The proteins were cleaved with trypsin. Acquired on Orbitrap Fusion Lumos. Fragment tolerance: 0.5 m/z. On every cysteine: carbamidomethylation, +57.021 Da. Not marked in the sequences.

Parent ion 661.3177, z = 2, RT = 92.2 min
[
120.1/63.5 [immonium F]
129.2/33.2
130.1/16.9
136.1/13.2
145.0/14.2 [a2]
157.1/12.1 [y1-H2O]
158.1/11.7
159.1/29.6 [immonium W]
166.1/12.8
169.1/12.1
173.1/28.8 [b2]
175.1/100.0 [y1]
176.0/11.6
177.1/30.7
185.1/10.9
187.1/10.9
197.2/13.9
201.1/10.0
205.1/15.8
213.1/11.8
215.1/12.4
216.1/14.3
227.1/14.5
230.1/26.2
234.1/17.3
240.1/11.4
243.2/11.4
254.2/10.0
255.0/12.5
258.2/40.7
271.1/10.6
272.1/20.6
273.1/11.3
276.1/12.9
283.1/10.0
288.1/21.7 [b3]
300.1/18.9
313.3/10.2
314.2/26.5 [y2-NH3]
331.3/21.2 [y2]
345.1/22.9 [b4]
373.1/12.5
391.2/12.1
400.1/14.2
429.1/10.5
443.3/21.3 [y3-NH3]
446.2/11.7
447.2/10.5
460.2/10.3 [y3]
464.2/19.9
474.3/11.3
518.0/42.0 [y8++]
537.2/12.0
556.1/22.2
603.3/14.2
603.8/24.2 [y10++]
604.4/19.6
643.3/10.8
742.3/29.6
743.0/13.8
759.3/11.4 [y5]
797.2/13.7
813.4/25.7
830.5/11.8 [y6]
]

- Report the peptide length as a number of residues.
  Peptide length = 11 residues.

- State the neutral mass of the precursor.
  Using (m/z − 1.00728) × 2, the mass is 1320.621 Da.

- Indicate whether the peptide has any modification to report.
  No, nothing to report.

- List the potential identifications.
  DGDGFAWIERR
How sure: 0.99

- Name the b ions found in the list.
  b2, b3 and b4.

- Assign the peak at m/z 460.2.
  The signal at m/z 460.2 corresponds to y3, namely the last 3 residues (ERR), charge 1+.

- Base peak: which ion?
  m/z: 175.1 | Ion: y1 | Description: the last residue (R), charge 1+